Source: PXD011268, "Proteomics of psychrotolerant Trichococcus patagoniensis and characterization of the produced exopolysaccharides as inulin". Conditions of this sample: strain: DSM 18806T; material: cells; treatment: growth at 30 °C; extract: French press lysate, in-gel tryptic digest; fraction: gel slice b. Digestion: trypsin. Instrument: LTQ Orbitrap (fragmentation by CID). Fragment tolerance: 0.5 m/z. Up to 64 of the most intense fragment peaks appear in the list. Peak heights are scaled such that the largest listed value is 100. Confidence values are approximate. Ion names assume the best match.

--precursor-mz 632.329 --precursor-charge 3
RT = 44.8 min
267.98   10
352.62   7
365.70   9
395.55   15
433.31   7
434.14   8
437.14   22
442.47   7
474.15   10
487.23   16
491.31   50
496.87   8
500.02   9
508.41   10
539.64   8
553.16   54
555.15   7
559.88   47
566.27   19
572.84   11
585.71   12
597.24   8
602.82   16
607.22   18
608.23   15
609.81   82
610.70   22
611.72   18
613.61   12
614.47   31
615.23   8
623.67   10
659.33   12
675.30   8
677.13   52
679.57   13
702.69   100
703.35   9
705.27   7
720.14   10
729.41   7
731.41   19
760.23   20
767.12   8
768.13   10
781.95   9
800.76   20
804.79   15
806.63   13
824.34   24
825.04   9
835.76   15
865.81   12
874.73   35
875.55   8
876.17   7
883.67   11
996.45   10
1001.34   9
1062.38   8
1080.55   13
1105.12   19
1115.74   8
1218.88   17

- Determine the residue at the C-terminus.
  K, lysine.

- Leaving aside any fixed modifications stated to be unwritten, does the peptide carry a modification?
  No, nothing to report.

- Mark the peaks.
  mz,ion
434.14,y4
491.31,y5
677.13,y6
566.27,y10++
496.87,b8++
553.16,b9++
609.81,b10++
702.69,b11++
731.41,b12++
824.34,b14++
874.73,b15++
474.15,y5-NH3
659.33,y6-H2O

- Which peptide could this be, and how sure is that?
    YFRPAEVELLWGDATK (99%)

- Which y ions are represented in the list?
  y4, y5, y6 and y10.